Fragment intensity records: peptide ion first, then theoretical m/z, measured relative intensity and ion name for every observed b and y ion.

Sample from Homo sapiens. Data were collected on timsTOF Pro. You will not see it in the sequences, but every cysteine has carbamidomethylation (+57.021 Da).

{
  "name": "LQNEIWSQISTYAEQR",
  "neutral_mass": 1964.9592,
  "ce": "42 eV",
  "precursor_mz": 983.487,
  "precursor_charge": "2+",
  "ions": [[432.220,0.53,"y3"],[485.235,1.00,"b4"],[598.320,0.83,"b5"],[666.321,0.47,"y5"],[767.368,0.52,"y6"],[784.399,0.45,"b6"],[854.400,0.41,"y7"],[967.484,0.52,"y8"],[1112.573,0.31,"b9"],[1182.575,0.26,"y10"],[1368.654,0.38,"y11"]]
}

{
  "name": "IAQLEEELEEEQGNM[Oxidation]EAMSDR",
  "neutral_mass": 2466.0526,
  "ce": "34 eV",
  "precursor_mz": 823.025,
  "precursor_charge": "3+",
  "ions": [[313.187,0.89,"b3"],[377.178,0.88,"y3"],[426.271,1.00,"b4"],[508.218,0.45,"y4"],[555.314,0.19,"b5"],[579.255,0.48,"y5"],[708.298,0.43,"y6"],[813.399,0.11,"b7"],[855.333,0.40,"y7"],[926.483,0.53,"b8"],[956.880,0.46,"y16^2+"],[969.376,0.68,"y8"],[1026.398,0.48,"y9"],[1055.526,0.63,"b9"],[1154.457,0.36,"y10"],[1184.568,0.35,"b10"],[1412.542,0.68,"y12"]]
}

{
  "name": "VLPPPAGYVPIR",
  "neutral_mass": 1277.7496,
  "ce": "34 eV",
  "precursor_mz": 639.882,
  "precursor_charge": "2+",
  "ions": [[484.324,0.57,"y4"],[504.318,0.18,"b5"],[632.377,0.84,"b7"],[704.409,0.55,"y6"],[775.446,0.66,"y7"],[872.499,0.55,"y8"],[969.552,0.37,"y9"],[1066.604,1.00,"y10"]]
}

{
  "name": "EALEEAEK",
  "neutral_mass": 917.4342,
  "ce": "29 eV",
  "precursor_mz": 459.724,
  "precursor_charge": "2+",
  "ions": [[314.171,0.57,"b3"],[347.193,0.48,"y3"],[443.214,0.32,"b4"],[476.235,0.50,"y4"],[605.278,1.00,"y5"],[718.362,0.60,"y6"],[789.399,0.39,"y7"]]
}

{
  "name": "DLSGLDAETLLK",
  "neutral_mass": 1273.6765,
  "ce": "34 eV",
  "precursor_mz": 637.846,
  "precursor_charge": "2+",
  "ions": [[373.172,0.91,"b4"],[373.281,0.38,"y3"],[474.329,0.48,"y4"],[603.371,0.89,"y5"],[674.408,0.64,"y6"],[789.435,0.90,"y7"],[902.519,0.52,"y8"],[959.541,0.67,"y9"],[1015.494,0.47,"b10"],[1046.573,1.00,"y10"]]
}